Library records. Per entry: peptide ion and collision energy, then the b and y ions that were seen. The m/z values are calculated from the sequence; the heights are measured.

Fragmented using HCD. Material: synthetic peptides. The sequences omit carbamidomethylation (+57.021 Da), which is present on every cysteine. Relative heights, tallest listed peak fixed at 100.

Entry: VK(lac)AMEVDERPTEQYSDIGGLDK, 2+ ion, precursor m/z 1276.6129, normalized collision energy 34
moz: 147.113 | h: 54 | assignment: y1
moz: 262.140 | h: 67 | assignment: y2
moz: 300.192 | h: 97 | assignment: b2
moz: 371.229 | h: 100 | assignment: b3
moz: 375.224 | h: 26 | assignment: y3
moz: 432.245 | h: 42 | assignment: y4
moz: 489.267 | h: 96 | assignment: y5
moz: 602.351 | h: 30 | assignment: y6

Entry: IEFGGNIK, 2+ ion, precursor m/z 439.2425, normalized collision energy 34
moz: 147.113 | h: 24 | assignment: y1
moz: 243.134 | h: 33 | assignment: b2
moz: 260.197 | h: 21 | assignment: y2
moz: 374.240 | h: 7 | assignment: y3
moz: 431.261 | h: 12 | assignment: y4
moz: 488.283 | h: 46 | assignment: y5
moz: 618.288 | h: 4 | assignment: b6
moz: 635.351 | h: 100 | assignment: y6
moz: 764.394 | h: 42 | assignment: y7

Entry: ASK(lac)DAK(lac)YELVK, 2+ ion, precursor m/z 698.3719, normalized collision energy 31
moz: 147.113 | h: 62 | assignment: y1
moz: 159.076 | h: 20 | assignment: b2
moz: 246.181 | h: 21 | assignment: y2
moz: 359.193 | h: 18 | assignment: b3
moz: 359.265 | h: 20 | assignment: y3
moz: 373.190 | h: 1 | assignment: b6++
moz: 461.766 | h: 1 | assignment: y7++
moz: 474.219 | h: 20 | assignment: b4
moz: 488.308 | h: 21 | assignment: y4
moz: 519.279 | h: 1 | assignment: y8++
moz: 545.257 | h: 4 | assignment: b5
moz: 619.337 | h: 25 | assignment: y9++
moz: 651.371 | h: 52 | assignment: y5
moz: 662.853 | h: 1 | assignment: y10++
moz: 745.373 | h: 2 | assignment: b6
moz: 851.487 | h: 28 | assignment: y6
moz: 908.436 | h: 1 | assignment: b7
moz: 922.524 | h: 46 | assignment: y7
moz: 1037.479 | h: 3 | assignment: b8
moz: 1037.551 | h: 100 | assignment: y8
moz: 1237.667 | h: 15 | assignment: y9
moz: 1249.631 | h: 1 | assignment: b10
moz: 1324.699 | h: 1 | assignment: y10

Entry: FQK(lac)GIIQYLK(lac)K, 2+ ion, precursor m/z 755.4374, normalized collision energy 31
moz: 147.113 | h: 98 | assignment: y1
moz: 276.134 | h: 100 | assignment: b2
moz: 347.229 | h: 96 | assignment: y2
moz: 376.221 | h: 5 | assignment: y5++
moz: 460.313 | h: 48 | assignment: y3
moz: 476.250 | h: 71 | assignment: b3
moz: 533.272 | h: 41 | assignment: b4
moz: 617.874 | h: 13 | assignment: y9++
moz: 623.376 | h: 69 | assignment: y4
moz: 646.356 | h: 4 | assignment: b5
moz: 751.435 | h: 55 | assignment: y5
moz: 759.440 | h: 4 | assignment: b6
moz: 864.519 | h: 90 | assignment: y6
moz: 887.499 | h: 4 | assignment: b7
moz: 977.603 | h: 20 | assignment: y7
moz: 1034.625 | h: 95 | assignment: y8
moz: 1234.741 | h: 84 | assignment: y9